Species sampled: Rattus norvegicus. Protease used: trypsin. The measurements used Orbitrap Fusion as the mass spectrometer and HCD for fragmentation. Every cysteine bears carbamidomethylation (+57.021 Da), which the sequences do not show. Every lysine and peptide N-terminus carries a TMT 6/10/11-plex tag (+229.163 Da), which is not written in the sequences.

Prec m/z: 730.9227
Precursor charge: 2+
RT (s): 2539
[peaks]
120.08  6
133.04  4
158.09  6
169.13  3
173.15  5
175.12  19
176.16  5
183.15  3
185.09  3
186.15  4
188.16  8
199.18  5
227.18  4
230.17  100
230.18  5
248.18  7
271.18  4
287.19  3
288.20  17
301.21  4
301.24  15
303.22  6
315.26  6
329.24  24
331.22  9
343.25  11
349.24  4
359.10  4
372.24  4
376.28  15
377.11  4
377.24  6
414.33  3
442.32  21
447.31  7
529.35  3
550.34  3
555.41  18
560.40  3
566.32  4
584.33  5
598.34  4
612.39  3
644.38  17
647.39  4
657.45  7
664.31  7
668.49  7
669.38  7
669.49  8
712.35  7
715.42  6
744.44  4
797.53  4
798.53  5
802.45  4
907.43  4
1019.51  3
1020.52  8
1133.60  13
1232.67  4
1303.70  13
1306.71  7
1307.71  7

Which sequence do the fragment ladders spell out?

The neutral mass is 1459.831 Da for the 2+ precursor at m/z 730.9227.

Reading the y ions from the C-terminus, with water plus a proton (19.018) as the start:
y1 175.12: +156.10 = R
y2 288.20: +113.08 = L/I
y 664.31: +376.11 = a gap that this step does not resolve
y 1019.51: +355.20 = a gap that this step does not resolve
Step from the final y ion to the whole peptide (MH+): 441.33 = a gap that fits L/I + V, after taking off the terminal +229.16 (order open)

We read the b series from the N-terminus, starting from a proton (1.007):
b1 329.24: +328.23 = V with the terminal +229.16
b2 442.32: +113.08 = L/I
b3 555.41: +113.09 = L/I
b4 668.49: +113.08 = L/I
b5 797.53: +129.04 = E

Partial sequence: VLLLE[376.11]LR. Leu and Ile weigh the same, so both are written L.

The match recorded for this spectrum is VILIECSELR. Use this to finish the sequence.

376.11 Da is C[Carbamidomethyl]SE, whose residues add up to 376.105.
Peptide mass: 1459.827 Da (calculated).

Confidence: 99%
Peak labels: imm C(cam) at 133.04, y1-17 at 158.09, y1 at 175.12, tag ion at 230.17, y2-17 at 271.18, y2 at 288.20, a1 at 301.24, b1 at 329.24, internal-ECS-18 at 359.10, internal-ECS at 377.11, a2 at 414.33, b2 at 442.32, b3 at 555.41, y5 at 664.31, b4 at 668.49, b5 at 797.53, y8 at 1019.51